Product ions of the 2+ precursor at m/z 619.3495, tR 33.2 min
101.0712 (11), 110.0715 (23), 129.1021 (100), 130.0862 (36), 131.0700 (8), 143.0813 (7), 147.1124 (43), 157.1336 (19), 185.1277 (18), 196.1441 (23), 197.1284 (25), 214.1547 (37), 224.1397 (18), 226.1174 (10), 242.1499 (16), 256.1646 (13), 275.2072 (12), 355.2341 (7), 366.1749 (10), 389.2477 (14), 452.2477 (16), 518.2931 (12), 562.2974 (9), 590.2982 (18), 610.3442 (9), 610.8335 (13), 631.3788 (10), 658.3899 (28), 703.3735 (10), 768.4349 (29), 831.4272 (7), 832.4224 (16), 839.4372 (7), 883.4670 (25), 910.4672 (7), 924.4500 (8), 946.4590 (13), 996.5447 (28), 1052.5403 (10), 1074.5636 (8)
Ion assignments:
147.1124: y1+
275.2072: y2+
389.2477: y3+
518.2931: y4+
631.3788: y5+
768.4349: y6+
883.4670: y7+
996.5447: y8+
242.1499: b2+
355.2341: b3+
129.1021: y1-H2O+
130.0862: y1-NH3+
224.1397: b2-H2O+
452.2477: b4-H2O+
590.2982: b5-NH3+
703.3735: b6-NH3+
831.4272: b7-H2O+
832.4224: b7-NH3+
946.4590: b8-NH3+
1074.5636: b9-NH3+
101.0712: a1+
214.1547: a2+
610.3442: parent-H2O++
610.8335: parent-NH3++
366.1749: internal LDH
110.0715: imm(H)
Sequence: QLLDHLENKK
Certainty: very high
Mods: none; Elemental formula: C54H92N16O17; Monoisotopic mass: 1236.6826 Da; Error: +1.5 ppm; Cleavages seen: 8 of 9; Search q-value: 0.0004; Taxon: Homo sapiens; Precursor neutral mass: 1236.684 Da; Residues whose order the peaks leave open: Q1-L2

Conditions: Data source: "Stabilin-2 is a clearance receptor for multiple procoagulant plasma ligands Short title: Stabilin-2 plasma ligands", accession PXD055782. The sample was prepared from Homo sapiens. Streptavidin bead pull-down of biotinylated proteins, on-bead DTT reduction, chloroacetamide alkylation, trypsin digestion, C18 desalting; nano-LC on 50 cm PepMap C18, 180 min gradient, Q Exactive HF data-dependent MS/MS. Experimental condition: material: cultured cells incubated with human plasma; treatment: human plasma and biotin (TurboID proximity labeling); extract: streptavidin pull-down of biotinylated proteins. Protease: trypsin. Fragmentation: HCD.